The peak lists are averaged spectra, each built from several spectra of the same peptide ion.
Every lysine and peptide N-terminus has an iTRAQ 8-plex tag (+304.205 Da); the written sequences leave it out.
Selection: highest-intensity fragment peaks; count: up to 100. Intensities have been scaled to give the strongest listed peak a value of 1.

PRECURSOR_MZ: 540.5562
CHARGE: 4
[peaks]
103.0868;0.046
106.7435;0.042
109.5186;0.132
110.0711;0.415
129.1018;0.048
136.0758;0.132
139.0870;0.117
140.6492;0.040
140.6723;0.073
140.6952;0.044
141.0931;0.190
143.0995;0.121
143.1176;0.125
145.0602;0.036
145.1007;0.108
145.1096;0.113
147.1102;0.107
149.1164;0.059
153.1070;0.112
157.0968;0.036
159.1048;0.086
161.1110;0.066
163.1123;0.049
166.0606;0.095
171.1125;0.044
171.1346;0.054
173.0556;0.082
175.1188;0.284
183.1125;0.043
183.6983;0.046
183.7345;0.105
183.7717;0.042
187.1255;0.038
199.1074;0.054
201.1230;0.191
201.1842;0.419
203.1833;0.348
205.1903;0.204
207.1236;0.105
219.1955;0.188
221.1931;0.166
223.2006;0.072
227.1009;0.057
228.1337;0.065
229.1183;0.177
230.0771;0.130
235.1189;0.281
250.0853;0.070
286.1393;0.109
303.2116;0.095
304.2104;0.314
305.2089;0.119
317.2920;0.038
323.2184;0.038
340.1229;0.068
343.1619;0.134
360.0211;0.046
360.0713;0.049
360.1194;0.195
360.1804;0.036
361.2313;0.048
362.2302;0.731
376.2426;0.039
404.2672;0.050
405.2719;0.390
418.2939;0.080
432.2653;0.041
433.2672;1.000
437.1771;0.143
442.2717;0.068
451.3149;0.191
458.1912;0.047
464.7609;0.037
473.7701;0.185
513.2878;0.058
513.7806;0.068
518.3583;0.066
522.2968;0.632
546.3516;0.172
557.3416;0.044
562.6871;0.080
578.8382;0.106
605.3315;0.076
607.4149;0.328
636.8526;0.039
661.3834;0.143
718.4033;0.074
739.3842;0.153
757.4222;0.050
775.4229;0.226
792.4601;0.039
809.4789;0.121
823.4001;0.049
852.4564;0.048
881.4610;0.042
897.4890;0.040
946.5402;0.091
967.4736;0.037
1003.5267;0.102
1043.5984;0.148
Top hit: GALDGGLDIPHSDKR - 99%
PTMs: only the fixed ones
Elemental formula: C79[13C]14H155N27[15N]2O29
Calculated monoisotopic mass: 2158.1956 Da
Bond coverage: 12 of 14
Peak annotations: y1 = 175.12, y2 = 607.41, y2(2+) = 304.21, y4 = 809.48, y5 = 946.54, y5(2+) = 473.77, y6 = 1043.60, y6(2+) = 522.30, y7(2+) = 578.84, b1 = 362.23, b2 = 433.27, b3 = 546.35, b4 = 661.38, b5 = 718.40, b6 = 775.42, b8 = 1003.53, y4-17 = 792.46, y5-18(2+) = 464.76, y6-18(2+) = 513.29, y6-17(2+) = 513.78, b6-18 = 757.42, a2 = 405.27, a3 = 518.36, internal-GL-28 = 143.12, internal-DG-28 = 145.06, internal-GL = 171.11, internal-DG = 173.06, internal-LD-28 = 201.12, internal-PH-28 = 207.12, internal-GGL = 228.13, internal-LD = 229.12, internal-DGG = 230.08, internal-PH = 235.12, internal-LDG = 286.14, internal-HSD = 340.12, internal-LDGG = 343.16, internal-PHSD = 437.18, H immonium = 110.07, cleaved tag = 305.21

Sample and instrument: Sample species: Arabidopsis thaliana. Ion dissociation was performed by HCD.